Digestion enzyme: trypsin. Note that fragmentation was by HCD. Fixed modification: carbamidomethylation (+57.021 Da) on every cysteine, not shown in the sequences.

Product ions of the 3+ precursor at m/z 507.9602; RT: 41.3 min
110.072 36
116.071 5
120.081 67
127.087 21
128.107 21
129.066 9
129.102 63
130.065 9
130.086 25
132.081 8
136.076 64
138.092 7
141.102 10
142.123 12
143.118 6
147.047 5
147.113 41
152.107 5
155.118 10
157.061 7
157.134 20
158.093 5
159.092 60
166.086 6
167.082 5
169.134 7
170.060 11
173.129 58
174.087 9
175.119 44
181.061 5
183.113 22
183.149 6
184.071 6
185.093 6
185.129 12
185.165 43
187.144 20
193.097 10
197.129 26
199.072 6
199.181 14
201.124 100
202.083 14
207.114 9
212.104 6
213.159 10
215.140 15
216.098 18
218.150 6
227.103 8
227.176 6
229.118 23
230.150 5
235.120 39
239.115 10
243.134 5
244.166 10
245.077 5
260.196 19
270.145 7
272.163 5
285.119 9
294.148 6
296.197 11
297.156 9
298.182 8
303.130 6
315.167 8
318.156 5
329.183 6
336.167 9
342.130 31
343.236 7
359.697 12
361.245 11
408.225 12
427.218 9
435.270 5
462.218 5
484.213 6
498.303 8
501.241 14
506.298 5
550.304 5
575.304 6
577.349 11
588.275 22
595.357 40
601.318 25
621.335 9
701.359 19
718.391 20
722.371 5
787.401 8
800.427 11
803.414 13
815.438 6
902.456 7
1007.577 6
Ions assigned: 147.113 -> y_1; 260.196 -> y_2; 361.245 -> y_3; 498.303 -> y_4; 595.357 -> y_5; 298.182 -> y_5^2; 201.124 -> b_2; 315.167 -> b_3; 129.102 -> y_1-H2O; 130.086 -> y_1-NH3; 343.236 -> y_3-H2O; 577.349 -> y_5-H2O; 183.113 -> b_2-H2O; 297.156 -> b_3-H2O; 173.129 -> a_2; 272.163 -> int. SIA; 285.119 -> int. TNS-H2O; 303.130 -> int. TNS; 318.156 -> int. PHT-H2O; 336.167 -> int. PHT; 110.072 -> immonium H
Candidate sequences:
#1 VTNSIALLDPHTLK (confidence 99%)
PTMs: none
Chemical formula: C68H116N18O21
Precursor mass error: +1.7 ppm
Intensity explained: 32%
Bonds covered: 7 of 13
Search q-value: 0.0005
Residues the ladder does not order: V1-T2, S4-D9